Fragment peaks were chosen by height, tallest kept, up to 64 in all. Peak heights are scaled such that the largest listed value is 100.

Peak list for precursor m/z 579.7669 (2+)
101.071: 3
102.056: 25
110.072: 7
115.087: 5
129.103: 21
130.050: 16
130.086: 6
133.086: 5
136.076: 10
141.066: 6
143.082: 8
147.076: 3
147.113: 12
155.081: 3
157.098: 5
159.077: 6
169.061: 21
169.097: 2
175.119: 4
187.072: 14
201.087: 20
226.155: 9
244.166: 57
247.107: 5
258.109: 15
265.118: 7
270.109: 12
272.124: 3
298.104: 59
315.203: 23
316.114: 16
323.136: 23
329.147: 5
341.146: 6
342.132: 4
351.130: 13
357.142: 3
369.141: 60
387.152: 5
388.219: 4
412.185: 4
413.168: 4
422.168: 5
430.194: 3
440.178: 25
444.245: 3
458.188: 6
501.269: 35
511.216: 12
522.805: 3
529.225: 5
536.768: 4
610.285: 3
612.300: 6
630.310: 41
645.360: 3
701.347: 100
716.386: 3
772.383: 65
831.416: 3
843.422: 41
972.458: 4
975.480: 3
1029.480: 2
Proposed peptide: EGEAAAEGEAPK
Match confidence: 0.99
Chemical formula: C47H75N13O21
Mass error: -0.7 ppm
Explained intensity: 81%
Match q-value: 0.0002
Order not shown by the fragments: none
Ion assignments: a1 = 102.056 | int. AA-CO = 115.087 | y1-H2O = 129.103 | y1-NH3 = 130.086 | int. AA = 143.082 | y1 = 147.113 | a2 = 159.077 | b2-H2O = 169.061 | int. AP = 169.097 | b2 = 187.072 | int. EA = 201.087 | y2-H2O = 226.155 | y2 = 244.166 | int. GEA = 258.109 | int. EAA = 272.124 | b3-H2O = 298.104 | y3 = 315.203 | b3 = 316.114 | int. GEAA = 329.147 | b4-H2O = 369.141 | b4 = 387.152 | a5 = 430.194 | b5-H2O = 440.178 | y4 = 444.245 | b5 = 458.188 | y5 = 501.269 | b6-H2O = 511.216 | b6 = 529.225 | y6-H2O = 612.300 | y6 = 630.310 | y7 = 701.347 | y8 = 772.383 | y9 = 843.422 | y10 = 972.458 | y11 = 1029.480

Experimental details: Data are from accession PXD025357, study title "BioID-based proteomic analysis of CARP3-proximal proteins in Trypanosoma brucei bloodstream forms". The specimen is from Trypanosoma brucei. The sample: material: cells; time: bloodstream form. Protein cleavage by trypsin. Tandem mass spectra were obtained on Q Exactive. The peak lists were processed by MaxQuant, which moves fragments of known charge to their 1+ m/z.